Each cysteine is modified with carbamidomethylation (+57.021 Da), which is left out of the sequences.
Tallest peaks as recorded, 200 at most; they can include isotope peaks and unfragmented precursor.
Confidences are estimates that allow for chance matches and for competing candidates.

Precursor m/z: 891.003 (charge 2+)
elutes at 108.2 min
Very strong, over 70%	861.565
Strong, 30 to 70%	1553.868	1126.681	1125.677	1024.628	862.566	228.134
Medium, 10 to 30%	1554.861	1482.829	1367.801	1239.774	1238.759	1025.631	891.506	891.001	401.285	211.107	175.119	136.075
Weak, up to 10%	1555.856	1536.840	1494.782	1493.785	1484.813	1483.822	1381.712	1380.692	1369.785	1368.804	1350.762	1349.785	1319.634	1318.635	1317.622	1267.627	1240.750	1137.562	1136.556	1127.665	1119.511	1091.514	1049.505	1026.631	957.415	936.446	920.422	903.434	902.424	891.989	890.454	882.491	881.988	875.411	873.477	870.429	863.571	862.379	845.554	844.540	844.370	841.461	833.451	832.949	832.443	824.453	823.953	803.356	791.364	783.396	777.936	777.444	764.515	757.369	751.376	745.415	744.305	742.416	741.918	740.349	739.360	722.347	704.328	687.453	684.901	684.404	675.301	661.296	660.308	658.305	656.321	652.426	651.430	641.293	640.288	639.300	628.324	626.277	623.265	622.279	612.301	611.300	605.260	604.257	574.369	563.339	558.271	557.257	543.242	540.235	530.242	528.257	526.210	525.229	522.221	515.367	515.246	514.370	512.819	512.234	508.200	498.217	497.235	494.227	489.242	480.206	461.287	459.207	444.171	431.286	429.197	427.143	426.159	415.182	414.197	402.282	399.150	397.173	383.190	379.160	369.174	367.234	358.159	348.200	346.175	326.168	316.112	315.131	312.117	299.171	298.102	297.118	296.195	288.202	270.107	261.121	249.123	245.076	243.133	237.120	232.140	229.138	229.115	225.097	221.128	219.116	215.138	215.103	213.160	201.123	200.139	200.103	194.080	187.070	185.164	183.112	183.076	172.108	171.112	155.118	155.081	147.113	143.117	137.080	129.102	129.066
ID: VQADELTYPLHIIIR 99%
Molecular formula: C82H133N21O23 | Monoisotopic mass: 1779.9883 Da | Backbone bonds with an ion: 14 of 14 | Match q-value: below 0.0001 | Protein's organism: Bacillus atrophaeus | Neutral mass: 1779.991 Da | Residues whose order the peaks leave open: none
Ion assignments: 136.075 [immonium Y], 137.080 [immonium Y iso1], 172.108 [int QA-CO], 175.119 [y1], 187.070 [int AD], 200.103 [int QA], 200.139 [a2], 211.107 [b2-NH3], 215.138 [int LT], 228.134 [b2], 229.138 [b2 iso1], 243.133 [int EL], 245.076 [int DE], 261.121 [int YP], 288.202 [y2], 298.102 [int ADE-H2O], 299.171 [b3], 315.131 [int QAD], 316.112 [int ADE], 348.200 [int PLH], 358.159 [int DEL], 397.173 [b4-NH3], 401.285 [y3], 414.197 [b4], 429.197 [int ADEL], 431.286 [y7^2+], 444.171 [int QADE], 459.207 [int DELT], 461.287 [int PLHI], 512.819 [y8^2+], 514.370 [y4], 515.246 [a5], 525.229 [b5-H2O], 526.210 [b5-NH3], 543.242 [b5], 563.339 [y9^2+], 574.369 [int PLHII], 628.324 [a6], 639.300 [b6-NH3], 651.430 [y5], 656.321 [b6], 684.404 [y11^2+], 684.901 [y11^2+ iso1], 687.453 [int PLHIII], 739.360 [b7-H2O], 740.349 [b7-NH3], 741.918 [y12^2+], 742.416 [y12^2+ iso1], 757.369 [b7], 764.515 [y6], 777.444 [y13^2+], 841.461 [y14^2+], 844.540 [y7-NH3], 861.565 [y7], 862.566 [y7 iso1], 863.571 [y7 iso2], 881.988 [p-H2O^2+], 882.491 [p-H2O^2+ iso1], 891.001 [p^2+], 891.506 [p^2+ iso1], 902.424 [b8-H2O], 903.434 [b8-H2O iso1], 1024.628 [y8], 1025.631 [y8 iso1], 1026.631 [y8 iso2], 1125.677 [y9], 1126.681 [y9 iso1], 1238.759 [y10], 1267.627 [b11], 1349.785 [y11-H2O], 1350.762 [y11-NH3], 1367.801 [y11], 1368.804 [y11 iso1], 1482.829 [y12], 1483.822 [y12 iso1], 1493.785 [b13], 1494.782 [b13 iso1], 1536.840 [y13-NH3], 1553.868 [y13], 1554.861 [y13 iso1], 1555.856 [y13 iso2]

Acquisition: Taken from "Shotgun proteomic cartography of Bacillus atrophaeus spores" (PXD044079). The sample material stems from Bacillus atrophaeus ATCC 9372. The sample: strain: ATCC 9372; material: spores; extract: SDS-PAGE single band, trypsin digest. Cleavage enzyme: trypsin. The instrument was Q Exactive HF.